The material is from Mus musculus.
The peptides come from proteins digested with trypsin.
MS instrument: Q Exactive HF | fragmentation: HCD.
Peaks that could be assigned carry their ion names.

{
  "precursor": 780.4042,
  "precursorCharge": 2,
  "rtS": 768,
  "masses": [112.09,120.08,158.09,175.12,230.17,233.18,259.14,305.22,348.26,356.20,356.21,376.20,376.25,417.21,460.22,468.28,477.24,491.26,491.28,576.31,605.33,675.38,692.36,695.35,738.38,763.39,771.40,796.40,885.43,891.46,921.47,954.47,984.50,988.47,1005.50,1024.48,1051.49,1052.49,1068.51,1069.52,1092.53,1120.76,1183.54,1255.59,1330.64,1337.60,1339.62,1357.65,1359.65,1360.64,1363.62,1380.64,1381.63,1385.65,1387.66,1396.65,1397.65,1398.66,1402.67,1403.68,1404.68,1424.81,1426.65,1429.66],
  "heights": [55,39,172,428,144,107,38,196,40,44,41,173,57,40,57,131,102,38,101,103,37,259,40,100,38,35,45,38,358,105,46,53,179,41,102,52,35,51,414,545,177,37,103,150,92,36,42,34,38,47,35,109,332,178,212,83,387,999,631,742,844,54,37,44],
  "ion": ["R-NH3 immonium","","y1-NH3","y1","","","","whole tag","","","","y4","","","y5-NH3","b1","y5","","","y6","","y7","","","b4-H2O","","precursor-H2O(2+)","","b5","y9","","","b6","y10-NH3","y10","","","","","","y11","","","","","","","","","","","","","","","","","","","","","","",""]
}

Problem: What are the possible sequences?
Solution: [+304.2071]-YSNSEVVTGSGR, very likely
Another precursor seems to contribute: [+304.2071]-ADNSATGFGTGTR, charge 2, m/z 779.90; its peaks: y5 at 491.26, b2 at 491.28, b3 at 605.33, b4 at 692.36, y7 at 695.35, b5 at 763.39, y8 at 796.40, b7 at 921.47, y10 at 954.47, y11 at 1068.51, y12 at 1183.54